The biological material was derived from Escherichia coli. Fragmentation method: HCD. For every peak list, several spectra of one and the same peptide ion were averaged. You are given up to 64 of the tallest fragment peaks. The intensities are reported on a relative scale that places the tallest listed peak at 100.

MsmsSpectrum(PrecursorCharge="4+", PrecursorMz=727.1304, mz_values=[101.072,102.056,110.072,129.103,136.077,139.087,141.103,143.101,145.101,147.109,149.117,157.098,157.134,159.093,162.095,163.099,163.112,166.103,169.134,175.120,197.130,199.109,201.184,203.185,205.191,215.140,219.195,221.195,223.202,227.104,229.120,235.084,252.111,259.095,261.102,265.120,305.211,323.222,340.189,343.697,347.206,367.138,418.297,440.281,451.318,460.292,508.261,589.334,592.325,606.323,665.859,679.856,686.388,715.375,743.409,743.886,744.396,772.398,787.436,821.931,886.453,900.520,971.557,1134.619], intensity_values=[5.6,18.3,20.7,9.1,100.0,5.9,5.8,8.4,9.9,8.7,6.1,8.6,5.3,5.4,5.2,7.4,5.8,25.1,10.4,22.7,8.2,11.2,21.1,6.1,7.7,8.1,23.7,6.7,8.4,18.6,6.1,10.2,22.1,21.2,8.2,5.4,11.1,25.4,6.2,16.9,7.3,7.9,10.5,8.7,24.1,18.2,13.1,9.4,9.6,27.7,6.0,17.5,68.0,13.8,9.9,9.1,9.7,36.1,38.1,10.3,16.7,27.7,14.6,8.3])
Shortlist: {"[iTRAQ8plex]-NHDTGVSPVFAGGVEYAITPEIATR": "99%"}
Mods: an iTRAQ 8-plex tag on the N-terminus | Calculated mass: 2904.4924 Da | Cleavages seen: 16 of 24 | Protein: Outer membrane protein A (ompA, P0A910) | Organism: Escherichia coli
Annotated peaks:
mz,ion
102.06,Imm-E
110.07,Imm-H
129.10,int GV-CO
136.08,Imm-Y
157.10,int GV
169.13,int PV-CO
175.12,y(1)+
197.13,int PV
199.11,int TP
215.14,int IT
227.10,int PE
229.12,int VE
305.21,cleaved tag
340.19,int PEI
343.70,y(6)++
347.21,y(3)+
460.29,y(4)+
508.26,b(7)++
589.33,y(5)+
606.32,b(9)++
679.86,b(10)++
686.39,y(6)+
715.38,b(11)++
743.89,b(12)++
744.40,a(4)+
772.40,b(4)+
787.44,y(7)+
821.93,b(14)++
886.45,b(15)++
900.52,y(8)+
971.56,y(9)+
1134.62,y(10)+